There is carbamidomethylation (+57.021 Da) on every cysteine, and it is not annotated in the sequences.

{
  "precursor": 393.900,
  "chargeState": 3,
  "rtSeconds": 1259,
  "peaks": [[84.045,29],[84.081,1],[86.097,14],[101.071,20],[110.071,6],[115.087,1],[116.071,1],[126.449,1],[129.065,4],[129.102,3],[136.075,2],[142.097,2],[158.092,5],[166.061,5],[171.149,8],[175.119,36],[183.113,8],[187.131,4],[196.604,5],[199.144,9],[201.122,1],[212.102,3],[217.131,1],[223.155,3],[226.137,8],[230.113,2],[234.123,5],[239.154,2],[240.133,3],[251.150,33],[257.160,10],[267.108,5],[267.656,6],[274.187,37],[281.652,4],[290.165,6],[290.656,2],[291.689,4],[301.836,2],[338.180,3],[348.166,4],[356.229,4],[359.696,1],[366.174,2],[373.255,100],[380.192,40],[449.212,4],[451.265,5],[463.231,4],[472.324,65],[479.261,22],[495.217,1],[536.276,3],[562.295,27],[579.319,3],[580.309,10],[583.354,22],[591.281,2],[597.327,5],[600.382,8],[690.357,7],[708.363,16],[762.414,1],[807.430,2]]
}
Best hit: LHEVTQVVVR (almost certain)
Elemental formula: C52H90N16O15
Calculated mass: 1178.6772 Da
Bonds covered: 8 of 9
Protein: Ribonucleoside-diphosphate reductase (SMACR_07771, A0A8S8ZNK6)
Position in protein: 467-476
Identified fragments: {"y3": 373.255, "y4": 472.324, "b3": 380.192, "y2": 274.187, "y1": 175.119, "b2": 251.150, "Imm-E-H2O": 84.045, "b5-H2O": 562.295, "y5-NH3": 583.354, "b4": 479.261, "Imm-Q": 101.071, "b6": 708.363, "Imm-L/I": 86.097, "y2-NH3": 257.160, "b5": 580.309, "int VV": 199.144, "int VT-H2O": 183.113, "int VV-CO": 171.149, "y5": 600.382, "b6-H2O": 690.357, "Imm-H": 110.071, "int HE": 267.108, "a4": 451.265, "y1-NH3": 158.092, "y3-NH3": 356.229, "b5-H2O²⁺": 281.652, "y3²⁺": 187.131, "int HEV-H2O": 348.166, "b4²⁺": 240.133, "a2": 223.155, "int TQ-H2O": 212.102, "b5²⁺": 290.656, "int HEV": 366.174, "b7": 807.430, "int TQ": 230.113, "int VT": 201.122}

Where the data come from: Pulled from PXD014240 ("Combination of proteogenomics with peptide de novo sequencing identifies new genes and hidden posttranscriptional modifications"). Species sampled: Sordaria macrospora. Recorded for this sample: strain: R19027 (wild type); genotype: wild type; genome: PRJNA391581; material: mycelium; time: 7 days; medium: BMM liquid medium; method: trypsin digestion, pH 8. The digesting enzyme was trypsin.